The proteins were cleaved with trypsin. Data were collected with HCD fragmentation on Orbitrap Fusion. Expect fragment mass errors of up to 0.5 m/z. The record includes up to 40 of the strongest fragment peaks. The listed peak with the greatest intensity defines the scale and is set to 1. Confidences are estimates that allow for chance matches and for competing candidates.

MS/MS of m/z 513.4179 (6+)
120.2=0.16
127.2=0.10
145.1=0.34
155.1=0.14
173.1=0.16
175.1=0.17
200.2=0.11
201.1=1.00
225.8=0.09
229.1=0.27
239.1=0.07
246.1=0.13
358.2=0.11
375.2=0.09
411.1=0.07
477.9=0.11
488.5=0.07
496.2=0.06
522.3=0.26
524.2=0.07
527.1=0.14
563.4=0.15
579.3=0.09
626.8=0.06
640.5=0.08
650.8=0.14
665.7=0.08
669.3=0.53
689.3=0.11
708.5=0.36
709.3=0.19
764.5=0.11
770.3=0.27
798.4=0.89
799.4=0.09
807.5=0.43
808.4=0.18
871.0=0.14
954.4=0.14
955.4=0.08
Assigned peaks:
175.1  y1
225.8  y3 2+
579.3  y4
807.5  y6
954.4  y7
477.9  y7 2+
201.1  b2
650.8  b13 2+
173.1  a2
708.5  y5 or b14 2+
120.2  imm(F)
808.4  y6 isotope
955.4  y7 isotope
Sequences that fit:
#1 [Formyl]-ATAGDTHLGGEDFDNRLVSHFVEEFKR (very low)
#2 ATAGDTHLGGEDFDNRLVS[Formyl]HFVEEFKR (very low)
#3 ATAGDT[Formyl]HLGGEDFDNRLVSHFVEEFKR (very low)